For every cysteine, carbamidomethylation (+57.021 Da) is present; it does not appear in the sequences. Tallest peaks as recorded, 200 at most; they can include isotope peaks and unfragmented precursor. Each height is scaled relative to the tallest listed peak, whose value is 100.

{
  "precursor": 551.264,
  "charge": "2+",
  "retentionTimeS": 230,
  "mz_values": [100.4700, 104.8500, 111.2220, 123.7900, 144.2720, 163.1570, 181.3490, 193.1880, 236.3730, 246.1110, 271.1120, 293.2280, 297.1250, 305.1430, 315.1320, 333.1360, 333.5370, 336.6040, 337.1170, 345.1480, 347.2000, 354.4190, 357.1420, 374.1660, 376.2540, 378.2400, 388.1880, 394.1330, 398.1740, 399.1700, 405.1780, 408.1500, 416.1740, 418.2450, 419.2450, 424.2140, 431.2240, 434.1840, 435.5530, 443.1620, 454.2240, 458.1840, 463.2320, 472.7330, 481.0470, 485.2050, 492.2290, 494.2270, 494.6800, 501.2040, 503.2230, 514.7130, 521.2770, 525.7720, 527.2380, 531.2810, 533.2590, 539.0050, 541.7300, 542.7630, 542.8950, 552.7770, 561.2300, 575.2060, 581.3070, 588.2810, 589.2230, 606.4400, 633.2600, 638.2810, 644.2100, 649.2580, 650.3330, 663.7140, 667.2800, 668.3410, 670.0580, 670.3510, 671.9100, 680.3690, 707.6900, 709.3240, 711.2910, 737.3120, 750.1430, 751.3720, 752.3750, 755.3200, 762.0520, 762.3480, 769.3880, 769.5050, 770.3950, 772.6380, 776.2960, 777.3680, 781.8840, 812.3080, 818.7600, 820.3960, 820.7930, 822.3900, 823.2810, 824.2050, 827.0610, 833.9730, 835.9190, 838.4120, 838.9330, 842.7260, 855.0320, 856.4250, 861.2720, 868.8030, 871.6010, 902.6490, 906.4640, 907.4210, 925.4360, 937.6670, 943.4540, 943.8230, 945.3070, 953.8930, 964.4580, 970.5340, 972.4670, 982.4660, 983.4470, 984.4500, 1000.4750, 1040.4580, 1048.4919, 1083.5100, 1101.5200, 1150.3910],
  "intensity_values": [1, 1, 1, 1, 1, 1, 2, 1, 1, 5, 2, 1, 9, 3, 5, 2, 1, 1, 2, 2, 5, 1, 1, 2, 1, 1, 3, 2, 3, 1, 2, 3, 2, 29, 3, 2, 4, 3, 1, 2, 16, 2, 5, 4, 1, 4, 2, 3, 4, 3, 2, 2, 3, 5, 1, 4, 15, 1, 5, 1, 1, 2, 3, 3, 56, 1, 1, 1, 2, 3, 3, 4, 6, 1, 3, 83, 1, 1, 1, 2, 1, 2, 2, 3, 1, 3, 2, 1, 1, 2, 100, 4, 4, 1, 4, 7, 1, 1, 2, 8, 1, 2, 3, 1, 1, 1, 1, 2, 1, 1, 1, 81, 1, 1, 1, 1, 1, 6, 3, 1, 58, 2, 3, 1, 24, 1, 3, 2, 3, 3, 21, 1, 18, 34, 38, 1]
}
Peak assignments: 347.2000 = y3 +ATR, 418.2450 = y4 +A, 581.3070 = y5 +Y, 668.3410 = y6 +S, 769.3880 = y7 +T, 856.4250 = y8 +S, 943.4540 = y9 +S, 1000.4750 = y10 +G, 246.1110 = b3 +TGS, 333.1360 = b4 +S, 434.1840 = b5 +T, 755.3200 = b8 +SYA, 650.3330 = y6-H2O, 751.3720 = y7-H2O, 838.4120 = y8-H2O, 925.4360 = y9-H2O, 463.2320 = y9-H2O²⁺, 982.4660 = y10-H2O, 983.4470 = y10-NH3, 492.2290 = y10-NH3²⁺, 315.1320 = b4-H2O, 416.1740 = b5-H2O, 737.3120 = b8-H2O, 1101.5200 = parent, 419.2450 = y4 isotope, 752.3750 = y7-H2O isotope, 770.3950 = y7 isotope, 984.4500 = y10-NH3 isotope
ID: TGSSTSYAATR (prob. 0.99)
Modifications: none | Formula: C44H72N14O19 | Intensity explained: 64% | Bonds covered: 8 of 10 | Stretches of unproven order: A9-R11

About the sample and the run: Sample source (organism): Phytophthora nicotianae. Recorded for this sample: material: zoospore flagella membrane fraction; time: zoospore stage; medium: V8 liquid medium, then 2% water agar for 7 days, zoospores released in water; extract: membrane-enriched (Mem-PER), SDS-PAGE gel band in-gel tryptic digest. The digest was prepared with trypsin. Tandem mass spectra were obtained on timsTOF Pro.